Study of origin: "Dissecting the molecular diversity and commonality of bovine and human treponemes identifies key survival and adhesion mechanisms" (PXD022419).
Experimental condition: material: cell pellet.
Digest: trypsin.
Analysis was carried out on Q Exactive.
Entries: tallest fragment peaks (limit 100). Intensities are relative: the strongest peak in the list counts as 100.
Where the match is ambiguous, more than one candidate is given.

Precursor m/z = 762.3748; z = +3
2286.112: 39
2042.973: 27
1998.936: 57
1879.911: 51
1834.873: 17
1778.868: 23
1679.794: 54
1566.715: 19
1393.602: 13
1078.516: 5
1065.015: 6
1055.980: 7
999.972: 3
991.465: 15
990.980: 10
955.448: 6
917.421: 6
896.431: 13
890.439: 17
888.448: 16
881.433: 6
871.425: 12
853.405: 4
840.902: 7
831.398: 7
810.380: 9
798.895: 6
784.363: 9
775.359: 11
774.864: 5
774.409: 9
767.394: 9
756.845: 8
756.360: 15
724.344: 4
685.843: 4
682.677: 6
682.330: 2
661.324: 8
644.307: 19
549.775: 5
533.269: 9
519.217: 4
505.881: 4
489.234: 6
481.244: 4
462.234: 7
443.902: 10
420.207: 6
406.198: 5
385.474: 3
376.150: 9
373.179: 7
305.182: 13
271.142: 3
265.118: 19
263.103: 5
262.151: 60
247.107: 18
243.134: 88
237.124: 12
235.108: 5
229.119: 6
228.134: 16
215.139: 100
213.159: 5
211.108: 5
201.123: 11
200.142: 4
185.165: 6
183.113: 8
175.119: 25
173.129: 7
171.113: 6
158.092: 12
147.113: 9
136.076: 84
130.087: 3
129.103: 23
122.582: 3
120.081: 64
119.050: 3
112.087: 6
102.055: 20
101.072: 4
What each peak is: y1 +R 175.119; y2 +S 262.151; y4 +AE 462.234; y5 +A 533.269; y6 +Q 661.324; y7 +L 774.409; y8 +N 888.448; y15 1566.715; y16 +I 1679.794; y17 +V 1778.868; y18 +T 1879.911; y19 +Y 2042.973; b2 +LE 243.134; b3 +Y 406.198; y1-NH3 158.092; y3-H2O 373.179; y6-NH3 644.307; y8-NH3 871.425; y9-H2O^2 519.217; y13-NH3 1393.602; y15-H2O^2 774.864; y15-NH3^2 775.359; y16-H2O^2 831.398; y17-NH3^2 881.433; b4-H2O 489.234; a2 215.139; prec-H2O^3 756.360; internal-IG 171.113; internal-TV-CO 173.129; internal-TV-H2O 183.113; internal-VI-CO 185.165; internal-TV 201.123; internal-VI 213.159; internal-NL 228.134; internal-YT-CO 237.124; internal-YT-H2O 247.107; internal-YT 265.118; internal-GVN 271.142; imm(Q) 101.072; imm(E) 102.055; imm(R-NH3) 112.087; imm(Y) 136.076
Suggested sequence: LEYTVIGVNVAAENLQAAESR with a calcium ion in place of two protons (+37.947 Da) (unlocalised) (prob. 90%)